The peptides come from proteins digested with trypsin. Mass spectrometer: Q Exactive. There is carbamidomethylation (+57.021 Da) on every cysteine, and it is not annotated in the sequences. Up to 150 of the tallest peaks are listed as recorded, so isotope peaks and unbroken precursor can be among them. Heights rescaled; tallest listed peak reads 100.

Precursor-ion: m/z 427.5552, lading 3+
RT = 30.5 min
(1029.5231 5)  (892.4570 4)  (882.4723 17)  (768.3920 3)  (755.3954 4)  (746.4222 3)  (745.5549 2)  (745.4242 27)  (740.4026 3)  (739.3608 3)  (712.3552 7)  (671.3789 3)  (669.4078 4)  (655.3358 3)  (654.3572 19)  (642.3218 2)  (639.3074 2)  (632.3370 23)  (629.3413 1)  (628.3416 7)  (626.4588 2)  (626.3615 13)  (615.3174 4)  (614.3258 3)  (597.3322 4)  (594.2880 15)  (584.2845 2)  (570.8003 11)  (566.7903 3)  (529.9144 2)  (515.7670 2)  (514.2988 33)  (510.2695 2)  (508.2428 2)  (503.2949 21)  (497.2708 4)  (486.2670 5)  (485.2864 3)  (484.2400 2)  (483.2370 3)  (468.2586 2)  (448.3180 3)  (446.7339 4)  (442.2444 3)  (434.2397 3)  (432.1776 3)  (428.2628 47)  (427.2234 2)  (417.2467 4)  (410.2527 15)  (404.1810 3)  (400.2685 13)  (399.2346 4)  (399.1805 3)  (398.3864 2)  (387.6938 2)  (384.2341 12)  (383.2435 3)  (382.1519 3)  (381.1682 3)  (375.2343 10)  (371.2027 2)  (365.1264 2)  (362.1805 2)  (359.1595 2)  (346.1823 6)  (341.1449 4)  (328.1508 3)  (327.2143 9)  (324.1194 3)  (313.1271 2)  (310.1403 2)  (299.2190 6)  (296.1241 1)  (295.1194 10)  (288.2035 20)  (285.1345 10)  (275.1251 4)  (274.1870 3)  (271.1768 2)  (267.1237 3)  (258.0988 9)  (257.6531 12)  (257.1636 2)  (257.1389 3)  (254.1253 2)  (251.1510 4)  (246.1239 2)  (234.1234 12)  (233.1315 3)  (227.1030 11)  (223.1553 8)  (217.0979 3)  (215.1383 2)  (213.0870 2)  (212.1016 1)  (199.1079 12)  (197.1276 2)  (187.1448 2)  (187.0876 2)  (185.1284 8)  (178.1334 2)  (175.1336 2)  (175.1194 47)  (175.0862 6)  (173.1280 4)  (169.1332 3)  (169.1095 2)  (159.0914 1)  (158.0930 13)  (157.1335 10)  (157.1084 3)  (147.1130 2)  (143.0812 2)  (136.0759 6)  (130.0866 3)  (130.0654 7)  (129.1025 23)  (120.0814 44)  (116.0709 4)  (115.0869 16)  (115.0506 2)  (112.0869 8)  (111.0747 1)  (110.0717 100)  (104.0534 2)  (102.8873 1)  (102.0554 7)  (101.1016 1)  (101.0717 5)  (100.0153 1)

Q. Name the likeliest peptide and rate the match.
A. NFHHLEQTVR (secure)

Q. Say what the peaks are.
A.
ion	m/z
imm(Q)	101.0717
imm(E)	102.0554
imm(H)	110.0717
imm(H) isotope	111.0747
imm(R-NH3)	112.0869
imm(F)	120.0814
y_1-H2O	157.1084
y_1-NH3	158.0930
y_1	175.1194
a_2	234.1234
y_2-NH3	257.1636
y_2	274.1870
int. EQT-H2O	341.1449
int. EQT	359.1595
y_3	375.2343
b_3-H2O	381.1682
b_3-NH3	382.1519
b_3	399.1805
y_4-H2O	485.2864
y_4-NH3	486.2670
y_4	503.2949
y_8^2+	510.2695
y_5-H2O	614.3258
y_5-NH3	615.3174
y_5	632.3370
y_6	745.4242
y_6 isotope	746.4222
y_7	882.4723
Another precursor seems to contribute: RGLTPENPELR (3+, m/z 427.90): y_2 288.2035, b_3 327.2143, y_3 417.2467, b_4 428.2628, y_4 514.2988, y_5 628.3416, b_6 654.3572